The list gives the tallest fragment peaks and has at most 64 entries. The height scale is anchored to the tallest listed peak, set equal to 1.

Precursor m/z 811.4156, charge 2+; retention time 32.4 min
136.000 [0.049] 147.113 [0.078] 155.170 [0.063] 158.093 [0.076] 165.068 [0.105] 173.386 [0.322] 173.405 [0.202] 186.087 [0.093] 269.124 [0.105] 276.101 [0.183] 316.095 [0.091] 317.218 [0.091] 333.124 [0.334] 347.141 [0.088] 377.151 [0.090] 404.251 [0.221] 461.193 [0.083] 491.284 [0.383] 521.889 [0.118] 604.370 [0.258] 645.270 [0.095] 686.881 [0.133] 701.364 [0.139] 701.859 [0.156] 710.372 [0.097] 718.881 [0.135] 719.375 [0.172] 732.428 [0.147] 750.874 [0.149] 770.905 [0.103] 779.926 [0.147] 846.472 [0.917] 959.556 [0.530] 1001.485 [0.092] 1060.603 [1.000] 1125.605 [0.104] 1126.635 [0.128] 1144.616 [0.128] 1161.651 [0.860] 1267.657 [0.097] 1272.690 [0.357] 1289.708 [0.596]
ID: NAM(ox)QTTINQLSSGLK
Confidence: 99%
Theoretical neutral mass: 1620.8141 Da
Backbone bonds with an ion: 12 of 14
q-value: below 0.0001
From protein: Flagellin (hag, A0A0D8FYD3)
Residues: 23-37
Termini: one end was not made by the enzyme
Order taken from the database: N1-A2, G13-L14
Fragment matches: 1060.603 y(10), 846.472 y(8), 1161.651 y(11), 1289.708 y(12), 959.556 y(9), 491.284 y(5), 1272.690 y(12)-NH3, 333.124 b(3), 604.370 y(6), 404.251 y(4), 276.101 internal M(ox)Q, 732.428 y(7), 718.881 y(13) 2+, 686.881 y(13)-CH4SO 2+, 1144.616 y(11)-NH3, 269.124 b(3)-CH4SO, 645.270 b(6)-H2O, 186.087 b(2), 316.095 b(3)-NH3, 317.218 y(3), 377.151 internal M(ox)QT, 347.141 internal AM(ox)Q, 147.113 y(1), 158.093 a(2)

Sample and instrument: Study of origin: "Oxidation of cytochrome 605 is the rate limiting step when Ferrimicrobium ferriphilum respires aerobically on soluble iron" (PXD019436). The sample was obtained from Ferrimicrobium acidiphilum DSM 19497. Conditions of this sample: run type: fraction series; strain: DSM 19497; material: cells; fraction: basic reverse phase fraction 02. Digestion was done with trypsin. Data were collected with HCD fragmentation on Orbitrap Fusion.